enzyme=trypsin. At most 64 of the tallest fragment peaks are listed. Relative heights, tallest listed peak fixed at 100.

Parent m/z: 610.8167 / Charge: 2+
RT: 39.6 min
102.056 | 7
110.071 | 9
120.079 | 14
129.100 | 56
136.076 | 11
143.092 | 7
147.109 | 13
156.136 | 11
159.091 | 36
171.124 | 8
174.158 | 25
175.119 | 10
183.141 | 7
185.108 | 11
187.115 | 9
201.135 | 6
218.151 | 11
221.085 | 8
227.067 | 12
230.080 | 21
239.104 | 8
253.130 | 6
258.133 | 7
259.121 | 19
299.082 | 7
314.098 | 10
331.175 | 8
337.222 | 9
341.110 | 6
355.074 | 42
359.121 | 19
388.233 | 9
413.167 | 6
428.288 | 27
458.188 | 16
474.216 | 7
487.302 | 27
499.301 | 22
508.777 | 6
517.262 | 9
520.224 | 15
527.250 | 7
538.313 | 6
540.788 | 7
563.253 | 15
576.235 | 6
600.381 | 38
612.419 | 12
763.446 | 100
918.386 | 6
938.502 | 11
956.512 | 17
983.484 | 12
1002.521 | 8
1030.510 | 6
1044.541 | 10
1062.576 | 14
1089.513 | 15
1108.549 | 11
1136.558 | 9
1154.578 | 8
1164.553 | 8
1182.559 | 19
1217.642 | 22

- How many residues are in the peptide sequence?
  Residue count: 11.

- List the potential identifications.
  [Acetyl]-SDNVYIVAAAR (very strong)

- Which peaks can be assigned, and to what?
  763.446 y7
600.381 y6
487.302 y5
359.121 b3
458.188 b4
227.067 b2-H2O
136.076 Y immonium
175.119 y1
388.233 y4
102.056 a1
341.110 b3-H2O

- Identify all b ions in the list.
  b3 and b4.

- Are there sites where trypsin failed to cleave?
  Count: 0.

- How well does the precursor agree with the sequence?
  Error -0.7 ppm vs. calculated m/z 610.8171.

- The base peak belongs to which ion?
  For m/z 763.446, the assignment is y7: the last 7 residues (YIVAAAR), charge 1+.